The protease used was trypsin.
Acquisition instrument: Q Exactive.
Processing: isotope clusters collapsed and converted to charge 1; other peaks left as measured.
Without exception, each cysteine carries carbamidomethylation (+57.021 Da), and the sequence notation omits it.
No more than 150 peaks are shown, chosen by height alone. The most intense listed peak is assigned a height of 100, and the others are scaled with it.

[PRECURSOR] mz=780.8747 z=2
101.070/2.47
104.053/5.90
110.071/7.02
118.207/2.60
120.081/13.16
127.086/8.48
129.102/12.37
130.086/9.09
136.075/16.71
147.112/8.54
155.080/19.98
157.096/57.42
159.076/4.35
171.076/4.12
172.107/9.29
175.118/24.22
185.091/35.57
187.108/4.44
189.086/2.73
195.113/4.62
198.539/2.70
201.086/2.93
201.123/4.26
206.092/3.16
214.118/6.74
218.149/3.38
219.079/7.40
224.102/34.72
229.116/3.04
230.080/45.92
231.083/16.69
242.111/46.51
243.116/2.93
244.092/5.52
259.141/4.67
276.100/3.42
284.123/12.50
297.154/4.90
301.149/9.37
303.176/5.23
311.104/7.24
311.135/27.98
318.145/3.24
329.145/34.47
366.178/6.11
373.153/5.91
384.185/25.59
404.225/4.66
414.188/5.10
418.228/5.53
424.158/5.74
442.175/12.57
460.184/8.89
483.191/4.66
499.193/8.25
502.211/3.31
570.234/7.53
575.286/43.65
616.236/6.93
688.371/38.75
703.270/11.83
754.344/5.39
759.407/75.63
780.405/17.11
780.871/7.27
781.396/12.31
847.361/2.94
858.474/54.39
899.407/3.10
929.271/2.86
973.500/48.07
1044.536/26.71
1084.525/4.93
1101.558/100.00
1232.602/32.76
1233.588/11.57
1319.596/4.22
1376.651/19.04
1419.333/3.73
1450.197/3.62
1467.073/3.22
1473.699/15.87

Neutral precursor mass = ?
1559.735 Da = 2 × (m/z − 1.00728).

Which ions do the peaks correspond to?
175.118: y1 +R; 303.176: y2 +Q; 404.225: y3 +T; 575.286: y5 +GN; 688.371: y6 +L; 759.407: y7 +A; 858.474: y8 +V; 973.500: y9 +D; 1044.536: y10 +A; 1101.558: y11 +G; 1232.602: y12 +M; 1376.651: y14 +GS; 1473.699: y15 +P; 185.091: b2 +SP; 242.111: b3 +G; 329.145: b4 +S; 460.184: b5 +M; 703.270: b8 +GAD; 1084.525: y11-NH3; 224.102: b3-H2O; 311.135: b4-H2O; 442.175: b5-H2O; 499.193: b6-H2O; 570.234: b7-H2O; 157.096: a2; 214.118: a3; 301.149: a4; 780.871: precursor(2+); 127.086: int. PG-CO; 155.080: int. PG; 219.079: int. SM; 244.092: int. GAD; 276.100: int. GSM; 373.153: int. PGSM; 101.070: imm. Q; 104.053: imm. M; 243.116: b3 13C

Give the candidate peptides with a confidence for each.
SPGSMGADVALGNTQR
How sure: 0.99

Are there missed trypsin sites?
Zero missed sites.